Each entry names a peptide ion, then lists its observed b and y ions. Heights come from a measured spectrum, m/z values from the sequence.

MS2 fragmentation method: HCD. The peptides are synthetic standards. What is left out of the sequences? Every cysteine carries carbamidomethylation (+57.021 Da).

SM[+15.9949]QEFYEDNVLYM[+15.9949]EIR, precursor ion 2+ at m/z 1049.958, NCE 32
175.119:43.7 (y1)
235.075:96.9 (b2)
288.203:43.1 (y2)
363.133:84.5 (b3)
417.246:41.1 (y3)
492.176:100.0 (b4)
564.281:57.6 (y4)
639.244:30.6 (b5)
727.344:97.0 (y5)
802.308:12.9 (b6)
840.428:97.1 (y6)
931.350:7.1 (b7)
939.497:21.3 (y7)
1046.377:2.6 (b8)
1053.540:43.4 (y8)
1160.420:2.8 (b9)
1168.567:57.0 (y9)
1259.489:9.8 (b10)
1297.609:72.8 (y10)
1460.673:55.0 (y11)
1607.741:23.8 (y12)
1736.784:2.9 (y13)

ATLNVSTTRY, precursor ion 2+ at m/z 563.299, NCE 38
173.092:22.1 (b2)
182.081:1.9 (y1)
286.176:1.4 (b3)
314.158:0.2 (y5++)
338.182:4.9 (y2)
400.219:7.0 (b4)
439.230:8.5 (y3)
477.256:0.2 (y8++)
499.287:3.2 (b5)
540.278:21.3 (y4)
627.310:100.0 (y5)
726.378:40.7 (y6)
840.421:56.8 (y7)
953.505:18.0 (y8)
1054.553:1.1 (y9)

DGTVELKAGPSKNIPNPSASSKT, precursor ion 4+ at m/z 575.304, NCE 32
120.066:35.3 (y1)
173.056:31.8 (b2)
247.134:1.8 (y5++)
248.160:24.1 (y2)
274.103:71.5 (b3)
335.193:15.2 (y3)
339.177:100.0 (y7++)
373.172:7.3 (b4)
396.198:3.2 (y8++)
422.225:43.8 (y4)
444.725:22.1 (y9++)
470.924:2.4 (b14+++)
476.588:2.5 (y14+++)
493.262:63.9 (y5)
501.267:3.4 (y10++)
502.214:8.0 (b5)
519.274:1.9 (y16+++)
558.288:32.1 (y11++)
561.972:5.8 (y17+++)
580.294:40.4 (y6)
592.320:3.2 (b12++)
599.667:8.4 (y18+++)
615.298:4.7 (b6)
622.336:5.0 (y12++)
642.681:9.2 (y19+++)
649.341:11.9 (b13++)
665.852:2.7 (y13++)
675.704:15.1 (y20+++)
677.346:86.1 (y7)
705.883:13.1 (b14++)
709.387:6.6 (y21+++)
714.378:8.2 (y14++)
742.889:7.3 (y15++)
743.393:6.9 (b7)
754.409:3.8 (b15++)
778.407:12.7 (y16++)
791.389:7.9 (y8)
811.431:19.1 (b16++)
814.430:3.6 (b8)
842.455:5.2 (y17++)
871.452:6.5 (b9)
888.442:30.3 (y9)
898.997:2.4 (y18++)

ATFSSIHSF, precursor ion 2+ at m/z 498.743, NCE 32
166.086:13.3 (y1)
173.092:49.4 (b2)
253.118:10.8 (y2)
390.177:99.3 (y3)
407.193:5.3 (b4)
412.701:3.9 (y7++)
463.224:1.3 (y8++)
503.261:10.1 (y4)
590.293:34.8 (y5)
677.325:100.0 (y6)
824.394:61.2 (y7)
925.441:4.1 (y8)

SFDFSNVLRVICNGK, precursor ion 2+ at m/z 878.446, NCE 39
147.113:72.9 (y1)
204.134:49.2 (y2)
235.108:97.9 (b2)
318.177:30.4 (y3)
350.135:100.0 (b3)
478.208:33.3 (y4)
846.461:27.6 (y7)
959.545:27.0 (y8)
1058.614:20.2 (y9)
1066.532:31.0 (b9)
1172.657:36.7 (y10)
1259.689:66.9 (y11)

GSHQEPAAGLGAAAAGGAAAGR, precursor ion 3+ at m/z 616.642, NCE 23
175.119:7.5 (y1)
232.140:5.7 (y2)
303.178:7.5 (y3)
374.215:10.4 (y4)
445.252:6.7 (y5)
450.736:5.5 (y12++)
474.730:9.3 (b10++)
502.273:27.3 (y6)
503.241:25.8 (b11++)
538.760:41.0 (b12++)
559.295:100.0 (y7)
574.278:71.5 (b13++)
609.797:68.5 (b14++)
630.332:56.1 (y8)
645.315:39.6 (b15++)
673.826:12.1 (b16++)
701.369:42.1 (y9)
702.337:26.1 (b17++)
737.855:6.0 (b18++)
772.406:22.2 (y10)
900.465:11.8 (y12)
948.453:9.7 (b10)

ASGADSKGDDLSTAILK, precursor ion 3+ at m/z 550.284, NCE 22
147.113:0.9 (y1)
159.076:23.1 (b2)
216.098:2.0 (b3)
260.197:1.1 (y2)
273.186:0.3 (y5++)
287.135:3.3 (b4)
309.148:0.1 (b7++)
316.703:1.5 (y6++)
373.245:0.9 (y7++)
373.281:0.5 (y3)
395.172:0.5 (b9++)
402.162:1.1 (b5)
430.758:0.3 (y8++)
444.318:1.2 (y4)
452.686:2.2 (b10++)
489.194:0.2 (b6)
509.228:3.5 (b11++)
545.366:3.5 (y5)
552.744:1.3 (b12++)
580.830:0.7 (y11++)
603.268:0.2 (b13++)
617.289:0.5 (b7)
624.346:6.7 (y12++)
632.398:12.2 (y6)
638.786:0.5 (b14++)
681.859:19.5 (y13++)
695.328:0.5 (b15++)
717.378:10.0 (y14++)
745.482:1.7 (y7)
745.888:100.0 (y15++)
751.870:0.3 (b16++)
789.404:20.5 (y16++)
860.509:0.7 (y8)
904.364:2.9 (b10)
975.536:0.1 (y9)
1017.448:0.6 (b11)
1032.557:0.9 (y10)
1104.480:0.1 (b12)

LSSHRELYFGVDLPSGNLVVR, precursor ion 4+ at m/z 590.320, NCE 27
175.119:2.6 (y1)
201.123:2.8 (b2)
274.187:5.0 (y2)
373.256:10.4 (y3)
421.248:41.0 (y8++)
477.790:2.1 (y9++)
486.340:4.4 (y4)
493.756:3.2 (b8++)
567.291:6.1 (b9++)
581.315:4.7 (b5)
595.801:11.8 (b10++)
600.383:4.3 (y5)
645.336:10.1 (b11++)
657.404:9.6 (y6)
702.849:100.0 (b12++)
744.436:15.7 (y7)
759.391:22.8 (b13++)
841.489:19.4 (y8)
851.433:1.7 (b15++)
936.966:2.8 (b17++)
986.505:2.8 (b8)
1190.595:1.5 (b10)
1404.691:2.1 (b12)